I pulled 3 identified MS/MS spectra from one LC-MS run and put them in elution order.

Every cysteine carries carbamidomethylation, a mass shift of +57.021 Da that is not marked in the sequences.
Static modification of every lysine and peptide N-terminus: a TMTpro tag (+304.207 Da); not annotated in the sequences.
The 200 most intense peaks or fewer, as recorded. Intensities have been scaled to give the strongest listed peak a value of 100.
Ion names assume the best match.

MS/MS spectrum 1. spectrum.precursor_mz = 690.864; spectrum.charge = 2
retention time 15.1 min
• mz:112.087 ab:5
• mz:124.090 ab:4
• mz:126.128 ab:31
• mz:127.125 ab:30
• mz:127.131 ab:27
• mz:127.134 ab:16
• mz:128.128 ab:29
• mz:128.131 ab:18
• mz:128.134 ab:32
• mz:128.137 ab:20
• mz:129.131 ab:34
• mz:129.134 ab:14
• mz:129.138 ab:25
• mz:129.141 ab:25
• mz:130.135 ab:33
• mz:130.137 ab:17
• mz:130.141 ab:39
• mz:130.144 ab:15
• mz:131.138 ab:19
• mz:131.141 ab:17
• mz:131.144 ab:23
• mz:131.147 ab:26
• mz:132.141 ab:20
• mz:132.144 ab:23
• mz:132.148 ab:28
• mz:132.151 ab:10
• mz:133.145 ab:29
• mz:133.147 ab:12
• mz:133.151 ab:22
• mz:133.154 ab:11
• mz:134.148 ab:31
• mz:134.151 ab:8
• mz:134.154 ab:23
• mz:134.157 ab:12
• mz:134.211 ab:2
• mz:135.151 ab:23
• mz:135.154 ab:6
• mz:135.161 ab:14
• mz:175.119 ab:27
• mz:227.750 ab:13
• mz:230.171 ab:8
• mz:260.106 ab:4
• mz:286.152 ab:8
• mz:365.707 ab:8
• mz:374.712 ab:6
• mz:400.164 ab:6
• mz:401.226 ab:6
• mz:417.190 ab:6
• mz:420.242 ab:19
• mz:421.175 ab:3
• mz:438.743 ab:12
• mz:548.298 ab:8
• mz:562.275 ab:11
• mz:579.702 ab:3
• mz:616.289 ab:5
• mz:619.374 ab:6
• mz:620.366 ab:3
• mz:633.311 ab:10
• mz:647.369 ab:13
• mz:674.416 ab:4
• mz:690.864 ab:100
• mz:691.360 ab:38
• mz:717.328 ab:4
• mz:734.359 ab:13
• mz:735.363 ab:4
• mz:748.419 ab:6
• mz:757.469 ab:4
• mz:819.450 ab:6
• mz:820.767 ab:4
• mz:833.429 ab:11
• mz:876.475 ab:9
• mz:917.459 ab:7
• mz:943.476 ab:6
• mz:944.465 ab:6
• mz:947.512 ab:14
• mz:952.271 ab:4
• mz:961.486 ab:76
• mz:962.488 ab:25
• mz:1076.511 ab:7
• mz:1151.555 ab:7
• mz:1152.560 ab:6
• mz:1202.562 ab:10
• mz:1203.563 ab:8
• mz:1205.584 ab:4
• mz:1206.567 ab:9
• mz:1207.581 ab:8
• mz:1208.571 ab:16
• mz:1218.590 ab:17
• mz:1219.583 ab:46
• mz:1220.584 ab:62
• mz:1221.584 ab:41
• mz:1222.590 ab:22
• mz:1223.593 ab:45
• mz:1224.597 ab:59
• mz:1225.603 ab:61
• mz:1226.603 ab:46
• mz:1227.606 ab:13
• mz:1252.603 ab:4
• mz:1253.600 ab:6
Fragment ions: y1 +R at 175.119; y5 at 562.275; y6 +A at 633.311; y7 +T at 734.359; y8 +V at 833.429; y9 +Q at 961.486; b1 +D at 420.242; b2 +Q at 548.298; b3 +V at 647.369; b4 +T at 748.419; b5 +A at 819.450; b6 +G at 876.475; b7 +A at 947.512; y2-NH3 at 286.152; y3-NH3 at 417.190; y6-NH3 at 616.289; y7-NH3 at 717.328; y9-H2O at 943.476; y9-NH3 at 944.465; a3 at 619.374; precursor^2+ at 690.864; internal-GAM at 260.106; imm R-NH3 at 112.087; reporter at 126.128; reporter at 127.125; reporter at 127.131; reporter at 127.134; reporter at 128.128; reporter at 128.131; reporter at 128.134; reporter at 128.137; reporter at 129.131; reporter at 129.134; reporter at 129.138; reporter at 129.141; reporter at 130.135; reporter at 130.137; reporter at 130.141; reporter at 130.144; reporter at 131.138; reporter at 131.141; reporter at 131.144; reporter at 131.147; reporter at 132.141; reporter at 132.144; reporter at 132.148; reporter at 132.151; reporter at 133.145; reporter at 133.147; reporter at 133.151; reporter at 133.154; reporter at 134.148; reporter at 134.151; reporter at 134.154; reporter at 134.157; reporter at 135.151; reporter at 135.154; reporter at 135.161; precursor^2+ M+1 at 691.360; y7 M+1 at 735.363; y9 M+1 at 962.488
Peptide: DQVTAGAMQR
Conf.: near certain
Theoretical neutral mass: 1379.7152 Da
Neutral mass: 1379.713 Da

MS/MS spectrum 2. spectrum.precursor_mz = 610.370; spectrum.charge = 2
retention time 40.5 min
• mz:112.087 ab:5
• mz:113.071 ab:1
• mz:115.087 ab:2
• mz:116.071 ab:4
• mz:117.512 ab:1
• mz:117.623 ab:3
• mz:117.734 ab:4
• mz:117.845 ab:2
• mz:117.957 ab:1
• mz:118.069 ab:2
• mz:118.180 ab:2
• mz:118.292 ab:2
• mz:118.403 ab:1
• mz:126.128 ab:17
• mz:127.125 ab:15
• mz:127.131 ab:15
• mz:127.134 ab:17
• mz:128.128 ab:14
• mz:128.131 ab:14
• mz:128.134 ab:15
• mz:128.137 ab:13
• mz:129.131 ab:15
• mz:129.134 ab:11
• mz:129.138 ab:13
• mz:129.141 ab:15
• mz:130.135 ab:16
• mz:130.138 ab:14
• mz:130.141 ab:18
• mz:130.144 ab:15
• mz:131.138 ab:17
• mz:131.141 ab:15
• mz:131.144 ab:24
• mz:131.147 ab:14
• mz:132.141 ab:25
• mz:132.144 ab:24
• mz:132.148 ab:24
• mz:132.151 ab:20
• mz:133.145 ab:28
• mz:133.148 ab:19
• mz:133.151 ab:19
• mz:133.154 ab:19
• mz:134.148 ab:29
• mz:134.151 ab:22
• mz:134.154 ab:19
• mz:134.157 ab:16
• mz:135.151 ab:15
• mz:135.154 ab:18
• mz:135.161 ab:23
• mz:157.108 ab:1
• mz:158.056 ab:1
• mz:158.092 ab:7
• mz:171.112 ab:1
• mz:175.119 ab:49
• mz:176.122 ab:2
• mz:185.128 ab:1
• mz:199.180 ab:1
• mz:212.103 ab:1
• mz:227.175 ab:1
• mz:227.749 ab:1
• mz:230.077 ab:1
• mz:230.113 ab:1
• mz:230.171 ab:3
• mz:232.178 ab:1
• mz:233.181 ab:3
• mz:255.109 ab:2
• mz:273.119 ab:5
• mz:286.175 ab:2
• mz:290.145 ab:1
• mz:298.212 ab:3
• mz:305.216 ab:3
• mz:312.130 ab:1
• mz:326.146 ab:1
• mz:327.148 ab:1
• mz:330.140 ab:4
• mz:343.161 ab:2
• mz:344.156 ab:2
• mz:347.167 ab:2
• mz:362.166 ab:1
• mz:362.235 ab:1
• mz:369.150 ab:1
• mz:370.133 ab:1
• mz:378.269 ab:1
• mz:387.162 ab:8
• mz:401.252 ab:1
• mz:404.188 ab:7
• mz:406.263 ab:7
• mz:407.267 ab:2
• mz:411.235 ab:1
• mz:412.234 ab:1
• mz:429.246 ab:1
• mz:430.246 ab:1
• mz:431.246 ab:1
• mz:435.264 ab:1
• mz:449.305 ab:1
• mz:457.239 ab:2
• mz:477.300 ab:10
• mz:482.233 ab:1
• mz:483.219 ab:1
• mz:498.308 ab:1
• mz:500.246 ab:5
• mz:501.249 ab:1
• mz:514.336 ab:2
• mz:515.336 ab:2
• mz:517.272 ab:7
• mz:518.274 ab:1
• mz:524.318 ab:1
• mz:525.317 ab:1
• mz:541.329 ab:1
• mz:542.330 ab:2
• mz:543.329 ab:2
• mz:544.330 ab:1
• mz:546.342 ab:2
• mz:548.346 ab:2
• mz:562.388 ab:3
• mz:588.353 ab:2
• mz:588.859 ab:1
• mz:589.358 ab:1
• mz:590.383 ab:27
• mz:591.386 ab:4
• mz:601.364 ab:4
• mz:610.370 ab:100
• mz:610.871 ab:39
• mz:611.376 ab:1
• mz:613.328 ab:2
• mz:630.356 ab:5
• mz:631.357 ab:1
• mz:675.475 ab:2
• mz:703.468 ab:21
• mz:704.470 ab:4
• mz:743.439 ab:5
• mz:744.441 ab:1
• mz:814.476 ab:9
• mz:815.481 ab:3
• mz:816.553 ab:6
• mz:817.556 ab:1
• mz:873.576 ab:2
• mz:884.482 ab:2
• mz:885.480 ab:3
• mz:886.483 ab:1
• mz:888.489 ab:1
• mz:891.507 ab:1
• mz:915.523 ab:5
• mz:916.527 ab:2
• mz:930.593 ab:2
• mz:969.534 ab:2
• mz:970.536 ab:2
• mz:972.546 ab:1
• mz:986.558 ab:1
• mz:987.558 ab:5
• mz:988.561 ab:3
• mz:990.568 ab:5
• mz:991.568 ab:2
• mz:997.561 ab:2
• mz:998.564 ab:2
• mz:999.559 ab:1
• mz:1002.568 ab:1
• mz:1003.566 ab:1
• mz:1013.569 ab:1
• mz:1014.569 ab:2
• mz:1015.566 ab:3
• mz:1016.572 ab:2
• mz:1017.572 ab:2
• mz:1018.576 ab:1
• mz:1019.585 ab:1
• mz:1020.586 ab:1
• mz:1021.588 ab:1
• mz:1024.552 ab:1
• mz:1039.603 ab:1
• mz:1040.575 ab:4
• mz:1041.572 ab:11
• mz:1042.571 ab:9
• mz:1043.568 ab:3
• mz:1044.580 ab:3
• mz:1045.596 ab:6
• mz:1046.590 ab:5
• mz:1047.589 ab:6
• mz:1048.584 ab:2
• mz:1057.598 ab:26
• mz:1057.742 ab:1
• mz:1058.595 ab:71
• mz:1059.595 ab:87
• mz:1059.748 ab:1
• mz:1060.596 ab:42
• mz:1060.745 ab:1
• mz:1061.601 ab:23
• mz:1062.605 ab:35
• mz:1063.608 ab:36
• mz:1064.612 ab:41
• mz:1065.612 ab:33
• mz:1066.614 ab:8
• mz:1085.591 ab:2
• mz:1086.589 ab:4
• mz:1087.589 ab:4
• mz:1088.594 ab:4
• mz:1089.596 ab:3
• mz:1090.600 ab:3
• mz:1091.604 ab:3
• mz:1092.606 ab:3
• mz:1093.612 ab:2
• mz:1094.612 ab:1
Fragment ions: y1 +R at 175.119; y2 +D at 290.145; y3 +G at 347.167; y4 +G at 404.188; y5 +L at 517.272; y6 +I at 630.356; y7 +L at 743.439; y8 +A at 814.476; b1 +T at 406.263; b2 +A at 477.300; b3 +L at 590.383; b4 +I at 703.468; b5 +L at 816.553; b6 +G at 873.576; b7 +G at 930.593; y1-H2O at 157.108; y1-NH3 at 158.092; y2-NH3 at 273.119; y3-NH3 at 330.140; y4-NH3 at 387.162; y5-NH3 at 500.246; y6-NH3 at 613.328; a1 at 378.269; a2 at 449.305; a3 at 562.388; a4 at 675.475; precursor-H2O^2+ at 601.364; precursor^2+ at 610.370; internal-GGD at 230.077; internal-ALI at 298.212; internal-LGGD at 343.161; imm R-NH3 at 112.087; cleaved tag at 305.216; reporter at 126.128; reporter at 127.125; reporter at 127.131; reporter at 127.134; reporter at 128.128; reporter at 128.131; reporter at 128.134; reporter at 128.137; reporter at 129.131; reporter at 129.134; reporter at 129.138; reporter at 129.141; reporter at 130.135; reporter at 130.138; reporter at 130.141; reporter at 130.144; reporter at 131.138; reporter at 131.141; reporter at 131.144; reporter at 131.147; reporter at 132.141; reporter at 132.144; reporter at 132.148; reporter at 132.151; reporter at 133.145; reporter at 133.148; reporter at 133.151; reporter at 133.154; reporter at 134.148; reporter at 134.151; reporter at 134.154; reporter at 134.157; reporter at 135.151; reporter at 135.154; reporter at 135.161; y1 M+1 at 176.122; b1 M+1 at 407.267; y5-NH3 M+1 at 501.249; y5 M+1 at 518.274; b3 M+1 at 591.386; precursor^2+ M+1 at 610.871; precursor^2+ M+2 at 611.376; y6 M+1 at 631.357; b4 M+1 at 704.470; y7 M+1 at 744.441; y8 M+1 at 815.481; b5 M+1 at 817.556
Peptide: TALILGGDR
Conf.: near certain
Theoretical neutral mass: 1218.7257 Da
Neutral mass: 1218.725 Da

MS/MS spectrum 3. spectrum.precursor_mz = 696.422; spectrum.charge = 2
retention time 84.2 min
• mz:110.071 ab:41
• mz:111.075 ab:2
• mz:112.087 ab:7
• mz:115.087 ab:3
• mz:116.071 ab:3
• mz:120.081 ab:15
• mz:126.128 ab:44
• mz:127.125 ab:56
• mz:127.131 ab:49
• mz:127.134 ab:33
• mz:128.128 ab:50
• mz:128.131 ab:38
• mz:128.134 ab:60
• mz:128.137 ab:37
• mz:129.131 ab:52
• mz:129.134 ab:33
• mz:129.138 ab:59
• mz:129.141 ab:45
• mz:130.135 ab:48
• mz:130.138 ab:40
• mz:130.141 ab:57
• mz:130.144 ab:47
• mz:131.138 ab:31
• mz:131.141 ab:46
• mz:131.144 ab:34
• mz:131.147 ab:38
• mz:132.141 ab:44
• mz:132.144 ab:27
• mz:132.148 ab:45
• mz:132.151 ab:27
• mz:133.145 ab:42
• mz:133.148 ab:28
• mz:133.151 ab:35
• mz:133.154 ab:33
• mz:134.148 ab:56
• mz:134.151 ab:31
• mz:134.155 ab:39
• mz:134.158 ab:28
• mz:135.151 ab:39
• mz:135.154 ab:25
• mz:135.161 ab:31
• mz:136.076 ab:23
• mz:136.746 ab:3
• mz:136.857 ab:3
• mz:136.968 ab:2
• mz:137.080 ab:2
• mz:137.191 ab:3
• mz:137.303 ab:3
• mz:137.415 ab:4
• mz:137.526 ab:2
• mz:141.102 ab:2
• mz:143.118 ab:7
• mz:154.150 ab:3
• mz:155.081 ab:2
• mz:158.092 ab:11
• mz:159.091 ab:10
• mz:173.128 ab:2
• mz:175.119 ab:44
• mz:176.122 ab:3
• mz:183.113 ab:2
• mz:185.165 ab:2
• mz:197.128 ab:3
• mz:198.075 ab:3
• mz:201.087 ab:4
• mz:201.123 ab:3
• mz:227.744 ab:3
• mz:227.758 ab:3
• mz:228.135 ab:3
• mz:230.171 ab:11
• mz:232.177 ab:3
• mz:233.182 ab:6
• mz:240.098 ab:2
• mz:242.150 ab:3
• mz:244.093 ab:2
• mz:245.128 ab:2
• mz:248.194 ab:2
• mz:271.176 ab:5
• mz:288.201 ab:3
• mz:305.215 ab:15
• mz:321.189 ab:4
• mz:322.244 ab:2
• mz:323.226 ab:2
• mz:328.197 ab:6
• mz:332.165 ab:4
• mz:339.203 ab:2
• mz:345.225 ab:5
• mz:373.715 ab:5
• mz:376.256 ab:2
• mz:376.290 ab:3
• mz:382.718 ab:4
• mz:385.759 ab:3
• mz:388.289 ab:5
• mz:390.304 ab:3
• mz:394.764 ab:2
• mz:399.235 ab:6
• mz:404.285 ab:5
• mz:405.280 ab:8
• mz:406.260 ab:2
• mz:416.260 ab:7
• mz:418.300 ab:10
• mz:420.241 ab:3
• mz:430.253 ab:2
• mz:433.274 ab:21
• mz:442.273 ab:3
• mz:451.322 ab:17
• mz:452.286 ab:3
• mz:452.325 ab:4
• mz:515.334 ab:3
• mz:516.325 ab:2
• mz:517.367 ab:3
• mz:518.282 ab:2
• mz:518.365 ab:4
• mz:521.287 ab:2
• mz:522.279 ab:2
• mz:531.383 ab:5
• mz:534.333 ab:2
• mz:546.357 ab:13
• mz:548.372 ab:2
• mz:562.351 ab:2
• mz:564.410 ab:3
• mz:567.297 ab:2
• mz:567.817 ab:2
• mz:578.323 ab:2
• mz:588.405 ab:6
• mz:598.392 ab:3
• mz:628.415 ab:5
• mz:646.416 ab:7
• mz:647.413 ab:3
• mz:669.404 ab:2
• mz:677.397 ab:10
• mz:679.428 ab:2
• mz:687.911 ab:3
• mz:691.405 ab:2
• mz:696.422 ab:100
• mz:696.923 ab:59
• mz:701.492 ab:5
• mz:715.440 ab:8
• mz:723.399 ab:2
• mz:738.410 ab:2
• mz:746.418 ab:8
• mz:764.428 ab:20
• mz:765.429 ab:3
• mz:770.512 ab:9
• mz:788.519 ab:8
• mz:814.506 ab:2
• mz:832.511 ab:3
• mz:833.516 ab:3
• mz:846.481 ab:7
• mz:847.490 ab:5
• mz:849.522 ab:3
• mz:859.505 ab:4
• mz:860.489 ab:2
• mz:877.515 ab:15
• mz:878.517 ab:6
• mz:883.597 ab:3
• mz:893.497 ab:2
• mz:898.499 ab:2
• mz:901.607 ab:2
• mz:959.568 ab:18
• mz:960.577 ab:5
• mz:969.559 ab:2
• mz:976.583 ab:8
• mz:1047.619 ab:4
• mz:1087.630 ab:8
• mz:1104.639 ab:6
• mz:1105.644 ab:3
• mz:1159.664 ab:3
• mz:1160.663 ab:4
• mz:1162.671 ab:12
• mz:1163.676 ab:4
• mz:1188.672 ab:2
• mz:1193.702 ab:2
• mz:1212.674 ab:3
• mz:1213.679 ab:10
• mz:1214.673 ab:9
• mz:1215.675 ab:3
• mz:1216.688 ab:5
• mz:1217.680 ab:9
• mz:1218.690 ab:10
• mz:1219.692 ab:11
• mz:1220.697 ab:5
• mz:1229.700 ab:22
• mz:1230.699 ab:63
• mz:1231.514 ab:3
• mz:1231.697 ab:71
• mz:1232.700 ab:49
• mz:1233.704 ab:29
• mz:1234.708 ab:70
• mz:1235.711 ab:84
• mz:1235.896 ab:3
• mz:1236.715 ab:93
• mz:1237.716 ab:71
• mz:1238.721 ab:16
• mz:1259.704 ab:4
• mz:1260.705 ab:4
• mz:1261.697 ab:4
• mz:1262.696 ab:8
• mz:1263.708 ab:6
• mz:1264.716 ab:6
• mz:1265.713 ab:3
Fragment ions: y1 +R at 175.119; y2 +L at 288.201; y3 +G at 345.225; y4 +A at 416.260; y5 +V at 515.334; y6 +L at 628.415; y7 +S at 715.440; y8 +M at 846.481; y9 +L at 959.568; b1 +Q at 433.274; b2 +L at 546.357; b3 +M at 677.397; b4 +S at 764.428; b5 +L at 877.515; b6 +V at 976.583; b7 +A at 1047.619; b8 +G at 1104.639; y1-NH3 at 158.092; y2-NH3 at 271.176; y3-NH3 at 328.197; y4-NH3 at 399.235; b4-H2O at 746.418; b5-H2O at 859.505; b5-NH3 at 860.489; a1 at 405.280; a2 at 518.365; a5 at 849.522; precursor-NH3^2+ at 687.911; precursor^2+ at 696.422; internal-VAG at 228.135; internal-AGL at 242.150; internal-LMS at 332.165; imm R-NH3 at 112.087; cleaved tag at 305.215; reporter at 126.128; reporter at 127.125; reporter at 127.131; reporter at 127.134; reporter at 128.128; reporter at 128.131; reporter at 128.134; reporter at 128.137; reporter at 129.131; reporter at 129.134; reporter at 129.138; reporter at 129.141; reporter at 130.135; reporter at 130.138; reporter at 130.141; reporter at 130.144; reporter at 131.138; reporter at 131.141; reporter at 131.144; reporter at 131.147; reporter at 132.141; reporter at 132.144; reporter at 132.148; reporter at 132.151; reporter at 133.145; reporter at 133.148; reporter at 133.151; reporter at 133.154; reporter at 134.148; reporter at 134.151; reporter at 134.155; reporter at 134.158; reporter at 135.151; reporter at 135.154; reporter at 135.161; y1 M+1 at 176.122; precursor^2+ M+1 at 696.923; b4 M+1 at 765.429; y8 M+1 at 847.490; b5 M+1 at 878.517; y9 M+1 at 960.577; b8 M+1 at 1105.644
Peptide: QLMSLVAGLR
Conf.: near certain
Theoretical neutral mass: 1390.8291 Da
Neutral mass: 1390.829 Da

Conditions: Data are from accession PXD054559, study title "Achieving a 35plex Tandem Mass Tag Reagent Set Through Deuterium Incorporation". The specimen is from Homo sapiens. Recorded for this sample: material: cells. Protease used: trypsin. Fragmentation technique: HCD.